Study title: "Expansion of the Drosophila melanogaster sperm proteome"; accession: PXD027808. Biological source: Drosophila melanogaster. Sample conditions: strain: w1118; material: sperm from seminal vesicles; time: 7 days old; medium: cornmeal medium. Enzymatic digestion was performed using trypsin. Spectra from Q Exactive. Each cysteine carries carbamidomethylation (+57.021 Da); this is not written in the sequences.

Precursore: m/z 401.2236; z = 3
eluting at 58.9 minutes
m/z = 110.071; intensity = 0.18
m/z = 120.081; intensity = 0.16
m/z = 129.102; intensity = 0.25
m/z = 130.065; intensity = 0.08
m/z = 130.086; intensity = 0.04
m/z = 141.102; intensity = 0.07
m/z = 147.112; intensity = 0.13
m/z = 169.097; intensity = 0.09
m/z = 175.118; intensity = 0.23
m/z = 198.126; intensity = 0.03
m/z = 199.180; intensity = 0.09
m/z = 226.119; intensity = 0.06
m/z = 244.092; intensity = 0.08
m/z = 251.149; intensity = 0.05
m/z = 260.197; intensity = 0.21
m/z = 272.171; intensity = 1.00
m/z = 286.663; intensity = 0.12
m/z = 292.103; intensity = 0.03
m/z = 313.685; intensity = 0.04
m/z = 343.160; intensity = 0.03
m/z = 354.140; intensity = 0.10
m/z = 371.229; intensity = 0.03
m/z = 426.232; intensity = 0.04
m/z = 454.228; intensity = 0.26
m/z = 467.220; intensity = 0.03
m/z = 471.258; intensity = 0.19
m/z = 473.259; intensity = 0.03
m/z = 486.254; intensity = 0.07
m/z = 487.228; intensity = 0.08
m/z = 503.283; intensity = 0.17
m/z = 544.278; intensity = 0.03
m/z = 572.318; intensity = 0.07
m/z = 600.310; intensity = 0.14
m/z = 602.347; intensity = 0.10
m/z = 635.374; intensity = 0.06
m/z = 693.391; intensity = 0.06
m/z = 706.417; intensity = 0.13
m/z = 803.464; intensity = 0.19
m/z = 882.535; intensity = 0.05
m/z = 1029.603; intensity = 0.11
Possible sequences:
#1 GDKWIVNEIK 0.99
Cleavages seen: 6 of 9 | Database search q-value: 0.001 | Measured neutral mass: 1200.649 Da | Residues the ladder does not order: G1-D2, K3-W4, N7-E8
Ions assigned: [(129.102, "y1-18"), (130.086, "y1-17"), (147.112, "y1"), (260.197, "y2"), (343.160, "int VNE"), (371.229, "y3-18"), (486.254, "y4-17"), (487.228, "b4"), (503.283, "y4"), (572.318, "a5"), (600.310, "b5"), (602.347, "y5"), (1029.603, "y8")]